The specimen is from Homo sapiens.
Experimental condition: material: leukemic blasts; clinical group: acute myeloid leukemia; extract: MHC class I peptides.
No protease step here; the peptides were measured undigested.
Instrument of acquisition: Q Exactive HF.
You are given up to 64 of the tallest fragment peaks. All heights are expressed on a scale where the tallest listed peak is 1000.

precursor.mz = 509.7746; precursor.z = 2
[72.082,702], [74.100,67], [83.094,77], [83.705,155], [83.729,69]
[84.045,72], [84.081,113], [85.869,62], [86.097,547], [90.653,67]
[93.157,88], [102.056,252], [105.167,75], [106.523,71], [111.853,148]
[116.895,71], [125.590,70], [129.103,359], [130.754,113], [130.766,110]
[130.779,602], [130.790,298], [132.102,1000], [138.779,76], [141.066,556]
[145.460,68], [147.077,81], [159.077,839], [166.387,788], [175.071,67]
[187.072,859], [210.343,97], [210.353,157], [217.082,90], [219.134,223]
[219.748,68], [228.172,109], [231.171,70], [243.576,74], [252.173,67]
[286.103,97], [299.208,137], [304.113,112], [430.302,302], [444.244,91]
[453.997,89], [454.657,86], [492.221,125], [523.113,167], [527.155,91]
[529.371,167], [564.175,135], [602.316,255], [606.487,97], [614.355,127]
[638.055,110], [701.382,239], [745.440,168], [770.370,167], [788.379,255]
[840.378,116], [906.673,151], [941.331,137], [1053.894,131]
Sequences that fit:
* GESSEVKAVL, 99%
Mods: none
Mass error: +0.4 ppm
Explained intensity: 46%
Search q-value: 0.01
Source protein: DNA nucleotidylexotransferase (DNTT, P04053)
Taxon: Homo sapiens
Residues whose order the peaks leave open: G1-E2, S4-E5, K7-A8
Interpreted peaks: 72.08 [immonium V], 84.05 [immonium E-H2O], 84.08 [immonium K-NH3], 86.10 [immonium L/I], 102.06 [immonium E], 132.10 [y1], 159.08 [a2], 187.07 [b2], 231.17 [y2], 286.10 [internal-ESS-H2O], 299.21 [internal-VKA], 304.11 [internal-ESS], 430.30 [y4], 444.24 [internal-SEVK], 529.37 [y5], 745.44 [y7], 770.37 [b8-H2O], 788.38 [b8]